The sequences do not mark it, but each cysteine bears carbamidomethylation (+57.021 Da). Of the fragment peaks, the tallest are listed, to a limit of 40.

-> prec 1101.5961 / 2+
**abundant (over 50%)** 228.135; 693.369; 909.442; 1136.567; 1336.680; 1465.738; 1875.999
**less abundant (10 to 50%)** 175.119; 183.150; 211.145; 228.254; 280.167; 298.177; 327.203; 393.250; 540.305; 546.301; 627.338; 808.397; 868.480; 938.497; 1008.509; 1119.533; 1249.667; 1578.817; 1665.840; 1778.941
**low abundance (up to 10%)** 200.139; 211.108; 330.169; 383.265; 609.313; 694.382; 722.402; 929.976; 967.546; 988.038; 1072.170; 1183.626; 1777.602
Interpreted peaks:
  175.119 y1
  183.150 internal PL-CO
  200.139 a2
  211.108 b2-NH3
  211.145 internal PL
  228.135 b2
  280.167 internal PLS-H2O
  298.177 internal PLS
  327.203 b3
  330.169 internal SLE
  540.305 internal PLSLE
  546.301 y5
  627.338 internal PLSLES
  693.369 y6
  808.397 y7
  909.442 y8
  929.976 y17-NH3^2
  938.497 y17^2
  988.038 y18^2
  1008.509 y9
  1119.533 y10-NH3
  1136.567 y10
  1249.667 y11
  1336.680 y12
  1465.738 y13
  1578.817 y14
  1665.840 y15
  1778.941 y16
  1875.999 y17
Top candidate: INVPLSLESLQVTDFGTNVR
Probability correct: 0.99
PTMs: none
Molecular formula: C97H160N26O32
Calculated mass: 2201.1692 Da
Error: +3.8 ppm
Protein: Uncharacterized protein LOC112459757 isoform X1 (LOC112459757, A0A6J1QGM3)
Position in protein: 778-797
Neutral mass: 2201.178 Da
Residues the ladder does not order: I1-N2, G16-V19

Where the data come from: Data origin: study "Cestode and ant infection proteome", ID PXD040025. Origin (species): Temnothorax nylanderi. Haemolymph in ammonium bicarbonate, reduced (DTT), alkylated (iodoacetamide), LysC/trypsin digested, C18 StageTip; nanoLC 50 cm C18, 90 min gradient, Orbitrap Exploris 480 Top20 DDA with HCD. Cleavage enzyme: trypsin. Fragmentation used: HCD.